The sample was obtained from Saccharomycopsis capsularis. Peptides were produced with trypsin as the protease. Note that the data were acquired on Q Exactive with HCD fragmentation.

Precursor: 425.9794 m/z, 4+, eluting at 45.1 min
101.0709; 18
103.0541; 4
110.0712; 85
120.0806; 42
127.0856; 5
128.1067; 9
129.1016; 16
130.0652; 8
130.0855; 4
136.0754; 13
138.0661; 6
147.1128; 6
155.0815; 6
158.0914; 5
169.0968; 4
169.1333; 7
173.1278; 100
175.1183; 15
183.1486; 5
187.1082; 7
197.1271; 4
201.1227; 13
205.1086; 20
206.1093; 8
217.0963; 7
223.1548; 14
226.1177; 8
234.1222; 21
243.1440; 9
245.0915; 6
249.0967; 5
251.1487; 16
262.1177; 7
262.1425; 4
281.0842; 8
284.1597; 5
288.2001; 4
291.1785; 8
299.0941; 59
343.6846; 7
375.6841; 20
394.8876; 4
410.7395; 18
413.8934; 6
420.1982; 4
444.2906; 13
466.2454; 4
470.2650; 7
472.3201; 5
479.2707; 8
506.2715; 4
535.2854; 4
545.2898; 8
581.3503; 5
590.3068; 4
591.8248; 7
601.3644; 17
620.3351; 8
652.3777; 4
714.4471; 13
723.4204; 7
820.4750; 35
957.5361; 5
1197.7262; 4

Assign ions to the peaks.
m/z 175.1183: y_1 +R
m/z 288.2001: y_2 +L
m/z 444.2906: y_4 +GV
m/z 581.3503: y_5 +H
m/z 291.1785: y_5(2+)
m/z 723.4204: y_7 +AA
m/z 820.4750: y_8 +P
m/z 410.7395: y_8(2+)
m/z 957.5361: y_9 +H
m/z 479.2707: y_9(2+)
m/z 591.8248: y_11(2+) +PQ
m/z 394.8876: y_11(3+)
m/z 620.3351: y_12(2+) +G
m/z 413.8934: y_12(3+)
m/z 201.1227: b_2 +TV
m/z 158.0914: y_1-NH3
m/z 173.1278: a_2
m/z 127.0856: internal GP-CO
m/z 155.0815: internal GP
m/z 169.0968: internal PA
m/z 226.1177: internal PQ
m/z 234.1222: internal NF-CO
m/z 262.1177: internal NF
m/z 420.1982: internal GPQH
m/z 101.0709: immonium Q
m/z 110.0712: immonium H
m/z 120.0806: immonium F

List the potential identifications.
TVNFGPQHPAAHGVLR
Probability correct: 99%

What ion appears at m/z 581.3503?
m/z: 581.3503 | Ion: y_5 | Description: the last 5 residues (HGVLR), charge 1+